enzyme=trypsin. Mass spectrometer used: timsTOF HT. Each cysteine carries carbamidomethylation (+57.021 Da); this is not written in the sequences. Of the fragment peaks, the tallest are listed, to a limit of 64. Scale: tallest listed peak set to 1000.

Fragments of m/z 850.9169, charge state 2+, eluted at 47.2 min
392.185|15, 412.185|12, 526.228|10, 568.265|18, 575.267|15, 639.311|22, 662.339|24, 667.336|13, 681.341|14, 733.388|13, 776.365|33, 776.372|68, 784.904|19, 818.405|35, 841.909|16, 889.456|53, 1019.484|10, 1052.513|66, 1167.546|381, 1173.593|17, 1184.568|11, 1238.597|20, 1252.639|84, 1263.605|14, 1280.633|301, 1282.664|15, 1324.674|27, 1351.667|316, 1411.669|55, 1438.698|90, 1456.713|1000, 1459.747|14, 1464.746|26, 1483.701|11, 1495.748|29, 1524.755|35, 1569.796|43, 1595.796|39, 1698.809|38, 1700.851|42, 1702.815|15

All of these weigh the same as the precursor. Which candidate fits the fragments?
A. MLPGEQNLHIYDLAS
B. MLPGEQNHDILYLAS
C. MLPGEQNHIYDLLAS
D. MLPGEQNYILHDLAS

A = MLPGEQNLHIYDLAS.

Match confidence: very strong, 99%
Assigned peaks: 392.185: internal IYD, 412.185: internal PGEQ, 526.228: internal PGEQN, 568.265: y5, 639.311: internal PGEQNL, 681.341: y6, 818.405: y7, 841.909: p-H2O++, 1173.593: y10, 1411.669: b12, 1438.698: y13-H2O, 1456.713: y13, 1524.755: b13, 1569.796: y14, 1595.796: b14